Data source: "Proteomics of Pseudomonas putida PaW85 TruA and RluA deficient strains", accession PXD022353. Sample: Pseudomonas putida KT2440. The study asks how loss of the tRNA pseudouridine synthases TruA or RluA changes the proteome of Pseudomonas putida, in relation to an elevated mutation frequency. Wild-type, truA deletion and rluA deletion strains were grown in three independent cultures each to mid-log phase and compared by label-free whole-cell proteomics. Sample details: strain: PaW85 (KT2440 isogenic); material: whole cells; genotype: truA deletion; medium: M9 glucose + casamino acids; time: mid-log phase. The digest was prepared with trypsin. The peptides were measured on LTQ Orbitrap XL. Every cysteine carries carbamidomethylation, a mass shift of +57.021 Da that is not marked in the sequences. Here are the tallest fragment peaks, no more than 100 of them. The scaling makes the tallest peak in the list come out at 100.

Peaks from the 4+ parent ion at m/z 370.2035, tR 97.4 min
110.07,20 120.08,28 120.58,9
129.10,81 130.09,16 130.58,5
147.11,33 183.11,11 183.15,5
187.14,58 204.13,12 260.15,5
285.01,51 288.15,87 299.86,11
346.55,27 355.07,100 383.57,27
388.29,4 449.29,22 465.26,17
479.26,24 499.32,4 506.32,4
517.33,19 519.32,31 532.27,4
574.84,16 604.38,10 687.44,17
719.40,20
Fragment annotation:
- 147.11: y1 +K
- 604.38: y5
- 719.40: y6 +D
- 288.15: b2 +RM
- 532.27: b4 +PF
- 129.10: y1-H2O
- 130.09: y1-NH3
- 465.26: y8-NH3 2+
- 260.15: a2
- 120.08: immonium F
Top candidate: RMPFQVDSTLRK, probability 0.90
Molecular formula: C64H108N20O18S
Precursor error: -1.5 ppm
Cleavages seen: 5 of 11
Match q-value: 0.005
Neutral mass: 1476.785 Da